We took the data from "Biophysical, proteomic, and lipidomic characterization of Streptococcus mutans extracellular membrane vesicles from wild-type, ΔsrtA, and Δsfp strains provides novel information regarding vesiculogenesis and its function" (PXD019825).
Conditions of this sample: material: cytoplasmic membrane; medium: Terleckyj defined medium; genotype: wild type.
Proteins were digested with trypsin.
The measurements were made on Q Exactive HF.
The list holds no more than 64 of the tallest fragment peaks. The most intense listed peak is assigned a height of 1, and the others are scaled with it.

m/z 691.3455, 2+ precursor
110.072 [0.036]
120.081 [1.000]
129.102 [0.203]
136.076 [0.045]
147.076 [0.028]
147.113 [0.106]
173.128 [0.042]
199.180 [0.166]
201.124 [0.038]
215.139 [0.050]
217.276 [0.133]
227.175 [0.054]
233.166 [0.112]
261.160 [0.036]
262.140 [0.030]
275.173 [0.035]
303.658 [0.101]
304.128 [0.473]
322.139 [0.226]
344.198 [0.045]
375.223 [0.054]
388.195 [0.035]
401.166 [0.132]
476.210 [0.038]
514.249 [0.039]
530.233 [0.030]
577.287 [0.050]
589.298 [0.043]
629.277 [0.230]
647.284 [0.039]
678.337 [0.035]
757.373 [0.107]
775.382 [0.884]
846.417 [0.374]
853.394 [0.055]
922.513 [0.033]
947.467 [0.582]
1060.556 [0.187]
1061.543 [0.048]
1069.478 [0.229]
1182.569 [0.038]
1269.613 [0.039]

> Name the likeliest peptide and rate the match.
SSFLTAPTSDLDK
Confidence in the match: near certain, 99%

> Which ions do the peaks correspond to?
y(1) 147.113; y(2) 262.140; y(3) 375.223; y(5) 577.287; y(6) 678.337; y(7) 775.382; y(7) 2+ 388.195; y(8) 846.417; y(9) 947.467; y(10) 1060.556; b(3) 322.139; y(1)-H2O 129.102; y(7)-H2O 757.373; b(3)-H2O 304.128; b(6)-H2O 589.298; a(2) 147.076; int. LT 215.139; int. FL-CO 233.166; int. FL 261.160; int. PTSD 401.166; int. PTSDL 514.249; int. PTSDLD 629.277; Imm-F 120.081

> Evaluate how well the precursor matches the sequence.
A theoretical m/z of 691.3459 puts the error at -0.6 ppm.

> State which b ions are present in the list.
b3.

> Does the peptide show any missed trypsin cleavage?
No missed sites.